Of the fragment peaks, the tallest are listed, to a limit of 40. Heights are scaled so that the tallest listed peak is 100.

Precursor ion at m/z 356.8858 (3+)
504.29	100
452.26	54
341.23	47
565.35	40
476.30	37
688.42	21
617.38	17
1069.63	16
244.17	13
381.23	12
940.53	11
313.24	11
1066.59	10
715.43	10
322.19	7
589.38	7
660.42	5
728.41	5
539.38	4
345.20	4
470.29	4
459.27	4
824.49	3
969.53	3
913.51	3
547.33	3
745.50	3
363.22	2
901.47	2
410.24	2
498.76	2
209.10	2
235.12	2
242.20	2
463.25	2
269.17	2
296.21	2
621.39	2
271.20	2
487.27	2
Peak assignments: 244.17 y(2) +PK; 381.23 y(3) +H; 452.26 y(4) +A; 565.35 y(5) +I; 728.41 y(6) +Y; 341.23 b(3) +RLA; 504.29 b(4) +Y; 617.38 b(5) +I; 688.42 b(6) +A; 363.22 y(3)-H2O; 487.27 b(4)-NH3; 242.20 a(2); 313.24 a(3); 476.30 a(4); 589.38 a(5); 660.42 a(6); 209.10 AH internal; 235.12 HP internal; 322.19 IAH internal
Top hit: RLAYIAHPK - 0.99
Calculated mass: 1067.6240 Da | Source protein: Large ribosomal subunit protein eL29 (RPL29, P47914) | Species: Homo sapiens | Measured neutral mass: 1067.636 Da | Order taken from the database: R1-A3, P8-K9

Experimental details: Source species: Homo sapiens. Conditions of this sample: material: pancreatic islets; clinical group: non-diabetic donor; treatment: none (untreated); extract: HLA class I-bound peptides (W6/32 immunoprecipitation). Sample preparation did not include digestion with a protease. The instrument in this experiment was timsTOF SCP.